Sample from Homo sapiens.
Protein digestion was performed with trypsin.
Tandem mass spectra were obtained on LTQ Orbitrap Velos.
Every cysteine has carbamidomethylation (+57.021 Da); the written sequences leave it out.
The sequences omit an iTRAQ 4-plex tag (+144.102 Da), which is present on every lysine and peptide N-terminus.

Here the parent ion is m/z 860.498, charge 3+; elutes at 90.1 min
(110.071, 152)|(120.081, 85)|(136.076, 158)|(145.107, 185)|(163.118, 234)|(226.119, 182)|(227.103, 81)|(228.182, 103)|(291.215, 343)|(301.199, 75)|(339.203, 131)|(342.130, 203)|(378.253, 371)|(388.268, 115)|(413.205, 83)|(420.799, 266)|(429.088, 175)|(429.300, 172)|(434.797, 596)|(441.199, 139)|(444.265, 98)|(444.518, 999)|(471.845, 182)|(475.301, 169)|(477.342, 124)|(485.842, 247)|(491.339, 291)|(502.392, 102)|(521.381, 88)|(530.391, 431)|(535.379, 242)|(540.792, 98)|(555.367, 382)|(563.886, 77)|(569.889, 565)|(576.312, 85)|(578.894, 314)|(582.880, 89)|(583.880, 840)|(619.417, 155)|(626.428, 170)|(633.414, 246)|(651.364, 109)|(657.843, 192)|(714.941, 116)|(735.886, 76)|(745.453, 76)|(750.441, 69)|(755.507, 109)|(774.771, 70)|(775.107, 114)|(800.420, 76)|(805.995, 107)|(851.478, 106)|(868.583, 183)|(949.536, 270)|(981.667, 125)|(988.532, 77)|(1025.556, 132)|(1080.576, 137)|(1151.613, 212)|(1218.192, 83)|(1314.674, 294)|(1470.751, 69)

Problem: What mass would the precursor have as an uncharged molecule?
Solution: Neutral mass: 2578.472 Da; formula: (m/z − 1.00728) × 3.

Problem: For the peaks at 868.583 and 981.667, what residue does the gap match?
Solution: They sit 113.084 apart, and that matches leucine or isoleucine (L/I) (residue mass 113.084).

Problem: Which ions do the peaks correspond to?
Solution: y1 +K at 291.22 | y2 +S at 378.25 | y3 +P at 475.30 | y5 +NR at 745.45 | y7 +GF at 949.54 | y8 +M at 1080.58 | y8++ at 540.79 | y9 +A at 1151.61 | y9++ at 576.31 | y10 +Y at 1314.67 | y10++ at 657.84 | y12 +GV at 1470.75 | y12++ at 735.89 | y17++ at 1025.56 | y18+++ +K at 774.77 | b2 +LK at 530.39 | b4 +PQ at 755.51 | b5 +L at 868.58 | b5++ at 434.80 | b6 +L at 981.67 | b6++ at 491.34 | b7++ +Q at 555.37 | b8++ +G at 583.88 | b9++ +V at 633.41 | b10++ +Y at 714.94 | a2 at 502.39 | int(PQ) at 226.12 | int(PQL) at 339.20 | immonium F at 120.08 | immonium Y at 136.08 | y18+++ 13C at 775.11

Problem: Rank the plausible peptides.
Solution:
  LKPQLLQGVYAMGFNRPSK	99%